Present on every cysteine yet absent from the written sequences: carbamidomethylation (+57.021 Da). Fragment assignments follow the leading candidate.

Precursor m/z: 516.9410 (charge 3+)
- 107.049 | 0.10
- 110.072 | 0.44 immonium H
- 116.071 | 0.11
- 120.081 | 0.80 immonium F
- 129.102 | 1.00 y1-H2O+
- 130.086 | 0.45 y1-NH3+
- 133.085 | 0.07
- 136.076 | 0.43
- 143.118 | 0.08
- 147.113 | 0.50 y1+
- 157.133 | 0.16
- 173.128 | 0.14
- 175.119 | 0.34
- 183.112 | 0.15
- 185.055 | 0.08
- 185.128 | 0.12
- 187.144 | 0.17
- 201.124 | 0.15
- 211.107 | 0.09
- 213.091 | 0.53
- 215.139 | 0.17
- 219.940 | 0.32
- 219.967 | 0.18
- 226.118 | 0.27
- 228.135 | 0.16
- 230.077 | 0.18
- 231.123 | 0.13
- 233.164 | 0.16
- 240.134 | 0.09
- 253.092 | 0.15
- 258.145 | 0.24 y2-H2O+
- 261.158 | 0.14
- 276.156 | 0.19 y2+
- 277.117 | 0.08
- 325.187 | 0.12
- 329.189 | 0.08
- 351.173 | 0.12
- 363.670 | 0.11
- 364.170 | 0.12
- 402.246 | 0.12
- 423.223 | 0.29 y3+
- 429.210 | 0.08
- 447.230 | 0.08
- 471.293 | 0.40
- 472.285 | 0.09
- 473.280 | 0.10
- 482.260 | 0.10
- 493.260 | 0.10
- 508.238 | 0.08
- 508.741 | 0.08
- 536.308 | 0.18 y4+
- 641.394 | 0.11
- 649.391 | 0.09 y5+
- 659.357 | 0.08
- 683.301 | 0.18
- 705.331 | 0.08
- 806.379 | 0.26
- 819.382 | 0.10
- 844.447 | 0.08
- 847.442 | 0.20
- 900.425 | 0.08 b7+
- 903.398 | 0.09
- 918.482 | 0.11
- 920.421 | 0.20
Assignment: KHDKEDFLIFEK
Confidence: 0.90
Modified residues: none
Calculated monoisotopic mass: 1547.7984 Da
Matched intensity: 35%
Bond coverage: 5 of 11
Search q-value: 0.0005
Species: Plasmodium falciparum
Neutral mass: 1547.801 Da
Stretches of unproven order: K1-F7

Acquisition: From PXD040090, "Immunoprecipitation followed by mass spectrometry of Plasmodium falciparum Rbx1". organism=Plasmodium falciparum 3D7. Interaction partners of the Plasmodium falciparum RING-box protein Rbx1 were identified by Myc-Trap immunoprecipitation from parasites episomally expressing myc-tagged PfRbx1. Wild type D10 parasites processed the same way served as the control, with three experiments each. Sample details: genotype: episomal PfRbx1-myc expression; treatment: Myc-Trap immunoprecipitation; extract: anti-Myc immunoprecipitate eluate. Proteins were digested with trypsin. The mass spectrometer used was Q Exactive HF, with HCD as the fragmentation method.